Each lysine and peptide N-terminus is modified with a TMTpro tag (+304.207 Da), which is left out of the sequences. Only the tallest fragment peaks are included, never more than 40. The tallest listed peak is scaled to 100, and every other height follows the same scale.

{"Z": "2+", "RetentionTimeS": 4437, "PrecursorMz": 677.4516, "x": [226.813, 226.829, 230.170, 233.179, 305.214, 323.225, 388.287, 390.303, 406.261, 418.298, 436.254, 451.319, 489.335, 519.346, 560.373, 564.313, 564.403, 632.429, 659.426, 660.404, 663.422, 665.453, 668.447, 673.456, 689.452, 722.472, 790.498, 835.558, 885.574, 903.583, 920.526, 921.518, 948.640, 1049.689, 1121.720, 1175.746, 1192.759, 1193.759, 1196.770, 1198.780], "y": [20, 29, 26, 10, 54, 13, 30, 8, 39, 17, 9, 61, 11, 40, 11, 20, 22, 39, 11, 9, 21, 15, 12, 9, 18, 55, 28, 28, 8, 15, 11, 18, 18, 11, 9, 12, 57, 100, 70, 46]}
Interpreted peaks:
cleaved tag	305.214
b1	406.261
y1	451.319
b2	519.346
y2	564.403
b3	632.429
y3	665.453
prec-H2O 2+	668.447
b4	689.452
y4	722.472
b5	790.498
y5	835.558
b6-H2O	885.574
b6	903.583
y6	948.640
Possible identities:
1. TLLGTLK: firm, 99%
Precursor error: -0.1 ppm
Share of listed intensity explained: 43%
Backbone bonds with an ion: 6 of 6
Protein's organism: Bdellovibrio bacteriovorus
Order not fixed by the main ion series: none

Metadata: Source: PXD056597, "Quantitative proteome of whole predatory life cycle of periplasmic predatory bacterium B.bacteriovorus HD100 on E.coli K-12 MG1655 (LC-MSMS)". This sample is of Bdellovibrio bacteriovorus HD100 origin. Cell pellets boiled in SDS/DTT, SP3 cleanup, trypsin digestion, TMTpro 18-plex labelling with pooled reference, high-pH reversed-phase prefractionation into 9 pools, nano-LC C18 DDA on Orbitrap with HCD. The sample: strain: HD100 and K-12 MG1655; material: cell pellet; genotype: wild type; medium: Ca/HEPES buffer. Proteins were cut into peptides with trypsin. The mass spectrometer was Orbitrap Fusion Lumos.